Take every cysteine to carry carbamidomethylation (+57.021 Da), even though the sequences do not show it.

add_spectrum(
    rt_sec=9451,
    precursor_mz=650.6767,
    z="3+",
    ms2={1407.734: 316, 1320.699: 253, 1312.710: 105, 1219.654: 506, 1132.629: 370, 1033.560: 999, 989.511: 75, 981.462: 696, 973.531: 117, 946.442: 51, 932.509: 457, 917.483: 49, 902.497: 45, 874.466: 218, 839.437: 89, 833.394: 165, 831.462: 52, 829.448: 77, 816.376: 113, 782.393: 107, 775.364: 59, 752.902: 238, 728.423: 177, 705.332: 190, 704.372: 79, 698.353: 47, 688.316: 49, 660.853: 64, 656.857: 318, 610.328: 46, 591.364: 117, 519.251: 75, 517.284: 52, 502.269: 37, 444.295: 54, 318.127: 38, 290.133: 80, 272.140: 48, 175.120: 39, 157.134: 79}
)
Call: AISSSPSTSVTGFHFGLVR - firm
Modified residues: none; Molecular formula: C87H136N24O27; Theoretical neutral mass: 1949.0007 Da; Precursor error: +3.9 ppm; Matched intensity: 57%; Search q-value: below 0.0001; Source protein: Putative GCN1 (BN1205_024090, A0A0F7UX84); Precursor neutral mass: 1949.008 Da
Ion assignments: 175.12 (y1), 444.30 (y4), 591.36 (y5), 728.42 (y6), 932.51 (y8), 1033.56 (y9), 517.28 (y9^2), 1132.63 (y10), 1219.65 (y11), 610.33 (y11^2), 1320.70 (y12), 660.85 (y12^2), 1407.73 (y13), 704.37 (y13^2), 752.90 (y14^2), 157.13 (a2)

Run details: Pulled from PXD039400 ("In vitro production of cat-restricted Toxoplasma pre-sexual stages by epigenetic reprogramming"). Organisms in this study: Homo sapiens and Toxoplasma gondii RH. Experimental condition: strain: RH AP2XII-1 mAID / AP2XI-2 mAID; material: infected human foreskin fibroblast cells; genotype: AP2XII-1 and AP2XI-2 conditional double knockdown (auxin-inducible degron); treatment: indole-3-acetic acid (AP2 depletion); time: 48 h; medium: DMEM with 10% fetal bovine serum. enzyme=trypsin. Instrument for these spectra: Q Exactive HF.